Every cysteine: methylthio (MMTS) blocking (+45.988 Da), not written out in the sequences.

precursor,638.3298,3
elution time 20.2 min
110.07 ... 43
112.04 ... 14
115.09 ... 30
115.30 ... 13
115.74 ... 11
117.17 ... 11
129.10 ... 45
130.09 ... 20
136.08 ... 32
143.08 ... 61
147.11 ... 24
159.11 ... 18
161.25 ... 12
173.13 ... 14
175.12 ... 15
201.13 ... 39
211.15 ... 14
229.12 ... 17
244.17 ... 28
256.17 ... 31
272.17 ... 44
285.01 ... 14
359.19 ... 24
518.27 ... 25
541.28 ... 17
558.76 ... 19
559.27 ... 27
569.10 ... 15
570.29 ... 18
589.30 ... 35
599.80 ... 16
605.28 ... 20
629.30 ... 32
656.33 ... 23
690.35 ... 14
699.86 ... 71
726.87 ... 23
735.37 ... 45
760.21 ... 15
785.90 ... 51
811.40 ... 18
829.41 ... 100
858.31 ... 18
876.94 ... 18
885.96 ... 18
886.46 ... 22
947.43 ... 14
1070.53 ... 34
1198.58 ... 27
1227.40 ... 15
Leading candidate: AALSTASIQTNERPNPDK (very strong, 99%)
Explained intensity: 57% | Bond coverage: 11 of 17 | Termini: one end was not made by the enzyme | Order taken from the database: T10-R13, P14-N15, P16-D17
Peak labels: 147.11: y_1 | 359.19: y_3 | 570.29: y_5 | 1070.53: y_9 | 1198.58: y_10 | 599.80: y_10++ | 656.33: y_11++ | 699.86: y_12++ | 735.37: y_13++ | 785.90: y_14++ | 829.41: y_15++ | 885.96: y_16++ | 143.08: b_2 | 256.17: b_3 | 129.10: y_1-H2O | 130.09: y_1-NH3 | 726.87: y_13-NH3++ | 876.94: y_16-H2O++ | 115.09: a_2 | 173.13: LS-CO internal | 201.13: LS internal | 886.46: y_16++ isotope

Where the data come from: The sample under study is from Saccharomyces cerevisiae. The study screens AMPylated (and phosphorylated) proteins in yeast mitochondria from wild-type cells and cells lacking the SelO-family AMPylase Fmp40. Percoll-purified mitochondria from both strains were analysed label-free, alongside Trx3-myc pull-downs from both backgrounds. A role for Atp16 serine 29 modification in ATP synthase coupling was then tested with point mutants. The sample: material: mitochondria; method: Orbitrap Exploris 480, DDA positive mode. The proteins underwent trypsin digestion.